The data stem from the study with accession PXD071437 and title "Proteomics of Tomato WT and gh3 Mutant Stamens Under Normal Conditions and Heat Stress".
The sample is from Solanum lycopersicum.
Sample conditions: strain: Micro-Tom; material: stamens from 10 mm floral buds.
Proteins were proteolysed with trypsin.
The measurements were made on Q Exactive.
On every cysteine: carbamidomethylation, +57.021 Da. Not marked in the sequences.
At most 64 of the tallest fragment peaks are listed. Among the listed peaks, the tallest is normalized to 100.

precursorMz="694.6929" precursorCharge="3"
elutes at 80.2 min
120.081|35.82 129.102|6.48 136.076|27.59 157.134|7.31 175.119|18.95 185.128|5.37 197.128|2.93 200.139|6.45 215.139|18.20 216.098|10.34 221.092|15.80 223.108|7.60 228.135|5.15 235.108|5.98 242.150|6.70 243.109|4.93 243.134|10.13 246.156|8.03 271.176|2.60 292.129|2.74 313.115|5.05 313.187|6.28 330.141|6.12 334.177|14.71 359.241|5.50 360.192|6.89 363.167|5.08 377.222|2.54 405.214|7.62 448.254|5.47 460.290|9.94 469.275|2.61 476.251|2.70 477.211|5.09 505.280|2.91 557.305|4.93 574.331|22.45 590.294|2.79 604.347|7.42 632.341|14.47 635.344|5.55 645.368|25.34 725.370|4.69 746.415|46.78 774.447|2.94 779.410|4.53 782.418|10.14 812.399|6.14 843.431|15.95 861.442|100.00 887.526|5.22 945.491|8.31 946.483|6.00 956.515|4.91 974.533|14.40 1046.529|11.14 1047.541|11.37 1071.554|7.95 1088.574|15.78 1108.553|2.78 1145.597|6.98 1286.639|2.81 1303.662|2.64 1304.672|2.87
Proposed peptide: YGLAAGVFSQNIDTANTLAR [99%]
Calculated monoisotopic mass: 2081.0542 Da | Precursor mass error: +1.3 ppm | Share of listed intensity explained: 81% | Bond coverage: 16 of 19 | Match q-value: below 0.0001 | Source protein: Aldehyde dehydrogenase family 2 member B7d (ADH2B7d, A0A3Q7H4T5) | Residues: 453-472 | Protein's organism: Solanum lycopersicum | Precursor neutral mass: 2081.057 Da
Peak annotations: 120.081 = immonium F, 136.076 = immonium Y, 157.134 = int. LA-CO, 175.119 = y1, 185.128 = int. LA, 197.128 = int. TL-H2O, 200.139 = int. NI-CO, 215.139 = int. TL, 216.098 = int. SQ, 221.092 = b2, 228.135 = int. NI, 235.108 = int. FS, 242.150 = int. GLA, 243.109 = int. QN, 246.156 = y2, 313.187 = int. GLAA, 330.141 = int. SQN, 334.177 = b3, 359.241 = y3, 363.167 = int. FSQ, 377.222 = a4, 405.214 = b4, 448.254 = a5, 460.290 = y4, 476.251 = b5, 477.211 = int. FSQN, 557.305 = y5-NH3, 574.331 = y5, 604.347 = a7, 632.341 = b7, 645.368 = y6, 746.415 = y7, 779.410 = b8, 843.431 = y8-H2O, 861.442 = y8, 956.515 = y9-H2O, 974.533 = y9, 1071.554 = y10-NH3, 1088.574 = y10, 1108.553 = b11, 1286.639 = y12-NH3, 1303.662 = y12, 1304.672 = y12 13C